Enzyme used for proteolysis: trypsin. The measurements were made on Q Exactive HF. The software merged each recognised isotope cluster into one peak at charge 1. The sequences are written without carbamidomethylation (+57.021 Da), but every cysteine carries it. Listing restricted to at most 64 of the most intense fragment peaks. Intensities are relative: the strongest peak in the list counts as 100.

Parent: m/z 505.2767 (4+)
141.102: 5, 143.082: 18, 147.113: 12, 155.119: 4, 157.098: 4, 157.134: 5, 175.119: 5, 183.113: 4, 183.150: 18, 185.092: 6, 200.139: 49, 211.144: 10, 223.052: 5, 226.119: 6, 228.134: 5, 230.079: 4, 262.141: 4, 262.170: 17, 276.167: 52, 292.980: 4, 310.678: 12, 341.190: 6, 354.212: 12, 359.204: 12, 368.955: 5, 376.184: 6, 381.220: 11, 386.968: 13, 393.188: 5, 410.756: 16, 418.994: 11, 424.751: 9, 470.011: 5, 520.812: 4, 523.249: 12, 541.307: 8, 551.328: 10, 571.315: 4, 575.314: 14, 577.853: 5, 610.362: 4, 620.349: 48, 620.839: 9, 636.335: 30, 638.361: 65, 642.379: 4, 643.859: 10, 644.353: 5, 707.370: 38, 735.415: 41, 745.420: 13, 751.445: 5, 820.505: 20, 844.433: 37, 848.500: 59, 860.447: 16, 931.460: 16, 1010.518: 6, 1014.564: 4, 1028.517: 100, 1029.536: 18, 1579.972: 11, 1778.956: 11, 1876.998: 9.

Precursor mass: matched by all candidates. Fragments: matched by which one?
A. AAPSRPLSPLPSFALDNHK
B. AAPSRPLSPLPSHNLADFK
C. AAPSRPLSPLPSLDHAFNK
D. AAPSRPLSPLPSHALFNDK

D fits best.

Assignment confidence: 0.99
Annotated peaks: 147.113 y1; 262.141 y2; 376.184 y3; 523.249 y4; 636.335 y5; 707.370 y6; 844.433 y7; 931.460 y8; 1028.517 y9; 1778.956 y16; 143.082 b2; 1010.518 y9-H2O; 393.188 internal-PSHA; 551.328 internal-PSRPL; 638.361 internal-PSRPLS